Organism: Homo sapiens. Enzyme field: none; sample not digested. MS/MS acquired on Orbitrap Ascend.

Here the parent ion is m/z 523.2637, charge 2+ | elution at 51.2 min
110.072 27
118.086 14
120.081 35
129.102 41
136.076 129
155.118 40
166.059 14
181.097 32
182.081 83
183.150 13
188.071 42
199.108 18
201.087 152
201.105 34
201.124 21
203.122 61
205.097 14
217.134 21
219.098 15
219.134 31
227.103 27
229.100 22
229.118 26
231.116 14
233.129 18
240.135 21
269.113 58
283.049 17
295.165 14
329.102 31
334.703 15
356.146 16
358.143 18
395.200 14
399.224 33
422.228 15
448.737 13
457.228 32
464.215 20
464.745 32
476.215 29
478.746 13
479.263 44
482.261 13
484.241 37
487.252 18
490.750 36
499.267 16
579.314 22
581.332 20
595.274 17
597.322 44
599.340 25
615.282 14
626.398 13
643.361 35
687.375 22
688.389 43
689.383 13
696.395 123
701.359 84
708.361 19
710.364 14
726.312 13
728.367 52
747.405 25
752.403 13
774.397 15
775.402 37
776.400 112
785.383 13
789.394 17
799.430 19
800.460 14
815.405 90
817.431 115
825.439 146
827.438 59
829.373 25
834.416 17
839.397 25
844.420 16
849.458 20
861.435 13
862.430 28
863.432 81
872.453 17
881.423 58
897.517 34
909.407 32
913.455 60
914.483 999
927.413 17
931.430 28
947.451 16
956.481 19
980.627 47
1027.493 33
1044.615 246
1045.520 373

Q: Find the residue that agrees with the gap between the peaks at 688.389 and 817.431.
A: Peak-to-peak difference 129.042; matches glutamate (E), residue mass 129.043.

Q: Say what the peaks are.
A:
914.48	y8
1045.52	prec
201.09	y2-H2O
696.40	int. PEEKLV
817.43	y7
827.44	b7
728.37	b6
597.32	int. PEEKL
688.39	y6
484.24	int. PEEK
201.11	a2
229.10	b2
956.48	b8
799.43	y7-H2O
358.14	b3
356.15	int. PEE
219.10	y2
615.28	b5
710.36	b6-H2O
448.74	y8-H2O^2
478.75	b8^2

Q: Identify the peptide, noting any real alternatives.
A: MPEEKLVEA
ID confidence: firm, 99%